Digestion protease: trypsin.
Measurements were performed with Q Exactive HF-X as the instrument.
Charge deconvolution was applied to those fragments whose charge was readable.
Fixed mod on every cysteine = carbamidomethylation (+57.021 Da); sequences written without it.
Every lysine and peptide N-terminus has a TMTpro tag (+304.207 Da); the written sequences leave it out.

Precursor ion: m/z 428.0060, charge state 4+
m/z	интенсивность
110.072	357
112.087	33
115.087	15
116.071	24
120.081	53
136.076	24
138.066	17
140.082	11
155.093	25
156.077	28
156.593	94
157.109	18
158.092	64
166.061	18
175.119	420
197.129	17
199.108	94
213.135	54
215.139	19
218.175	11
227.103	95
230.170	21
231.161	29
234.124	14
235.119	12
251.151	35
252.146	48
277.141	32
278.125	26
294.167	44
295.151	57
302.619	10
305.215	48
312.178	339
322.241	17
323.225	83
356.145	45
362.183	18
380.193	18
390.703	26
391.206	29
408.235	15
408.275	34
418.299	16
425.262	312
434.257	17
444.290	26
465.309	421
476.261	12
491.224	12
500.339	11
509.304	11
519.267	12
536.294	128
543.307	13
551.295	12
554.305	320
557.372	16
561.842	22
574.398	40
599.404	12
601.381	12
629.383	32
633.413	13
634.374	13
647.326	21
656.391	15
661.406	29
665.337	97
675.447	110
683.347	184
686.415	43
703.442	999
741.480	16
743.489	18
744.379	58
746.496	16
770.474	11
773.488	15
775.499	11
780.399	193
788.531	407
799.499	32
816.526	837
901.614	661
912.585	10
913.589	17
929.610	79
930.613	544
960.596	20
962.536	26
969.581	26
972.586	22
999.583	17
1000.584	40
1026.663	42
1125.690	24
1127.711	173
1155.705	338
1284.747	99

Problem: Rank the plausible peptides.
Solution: RLELIPEELHR (prob. 99%)

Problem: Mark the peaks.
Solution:
110.07,immonium H
112.09,immonium R-NH3
156.59,y(2)++
157.11,y(1)-H2O+
158.09,y(1)-NH3+
175.12,y(1)+
199.11,internal-PE-CO
213.14,y(3)++
227.10,internal-PE
231.16,b(1)++
251.15,internal-LH
294.17,y(2)-H2O+
295.15,y(2)-NH3+
305.22,intact tag
312.18,y(2)+
356.15,internal-PEE
362.18,internal-ELH-H2O
380.19,internal-ELH
390.70,y(6)++
408.24,y(3)-NH3+
425.26,y(3)+
465.31,b(5)++
536.29,y(4)-H2O+
554.31,y(4)+
557.37,b(2)-NH3+
574.40,b(2)+
665.34,y(5)-H2O+
675.45,a(3)+
683.35,y(5)+
686.42,b(3)-NH3+
703.44,b(3)+
780.40,y(6)+
788.53,a(4)+
799.50,b(4)-NH3+
816.53,b(4)+
901.61,a(5)+
912.59,b(5)-NH3+
929.61,b(5)+
1026.66,b(6)+
1127.71,a(7)+
1155.71,b(7)+
1284.75,b(8)+

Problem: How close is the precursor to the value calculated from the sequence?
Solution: The calculated m/z equals 428.0062; accordingly, the error equals -0.4 ppm.

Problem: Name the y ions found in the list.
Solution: y1, y2, y3, y4, y5 and y6.

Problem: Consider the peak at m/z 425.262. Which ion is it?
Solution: m/z 425.262 is assigned as y(3)+, that is, the last 3 residues (LHR), charge 1+.